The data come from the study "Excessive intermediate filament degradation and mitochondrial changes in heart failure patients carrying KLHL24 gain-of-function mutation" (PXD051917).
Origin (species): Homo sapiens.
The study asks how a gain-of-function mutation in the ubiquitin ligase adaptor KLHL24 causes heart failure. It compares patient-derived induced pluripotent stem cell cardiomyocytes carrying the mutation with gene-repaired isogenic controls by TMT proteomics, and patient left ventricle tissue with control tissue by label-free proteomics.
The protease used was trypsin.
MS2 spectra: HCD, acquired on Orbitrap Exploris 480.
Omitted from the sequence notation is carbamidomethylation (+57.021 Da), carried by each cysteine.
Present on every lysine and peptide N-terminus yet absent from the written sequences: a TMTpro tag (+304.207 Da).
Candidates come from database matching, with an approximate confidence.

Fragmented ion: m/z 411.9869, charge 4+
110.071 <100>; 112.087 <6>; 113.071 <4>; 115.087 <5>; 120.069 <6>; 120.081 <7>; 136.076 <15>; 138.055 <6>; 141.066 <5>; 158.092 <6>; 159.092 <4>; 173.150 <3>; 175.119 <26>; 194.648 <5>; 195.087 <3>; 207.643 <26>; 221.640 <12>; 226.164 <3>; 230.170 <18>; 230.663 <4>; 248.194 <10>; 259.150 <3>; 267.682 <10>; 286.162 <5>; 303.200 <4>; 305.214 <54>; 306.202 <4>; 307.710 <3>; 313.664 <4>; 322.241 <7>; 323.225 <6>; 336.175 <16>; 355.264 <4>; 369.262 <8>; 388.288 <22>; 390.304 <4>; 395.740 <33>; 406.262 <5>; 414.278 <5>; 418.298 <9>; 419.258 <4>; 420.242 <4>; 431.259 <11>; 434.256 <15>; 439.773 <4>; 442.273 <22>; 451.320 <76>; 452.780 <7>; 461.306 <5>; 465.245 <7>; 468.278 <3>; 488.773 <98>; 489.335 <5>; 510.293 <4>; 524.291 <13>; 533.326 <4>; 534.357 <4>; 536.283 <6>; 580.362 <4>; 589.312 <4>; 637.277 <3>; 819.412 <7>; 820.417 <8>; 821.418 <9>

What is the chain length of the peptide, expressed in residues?
Length: 9 residues.

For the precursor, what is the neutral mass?
The m/z less the proton mass (1.00728), all multiplied by 4, is 1643.918 Da.

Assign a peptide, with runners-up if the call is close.
RLTDADAM[+15.9949]K
Certainty: 90%

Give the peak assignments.
- y1, 451.320
- y1++, 226.164
- b4++, 395.740
- b5++, 431.259
- b6++, 488.773
- b7++, 524.291
- y2-CH4SO, 534.357
- imm(R-NH3), 112.087
- whole tag, 305.214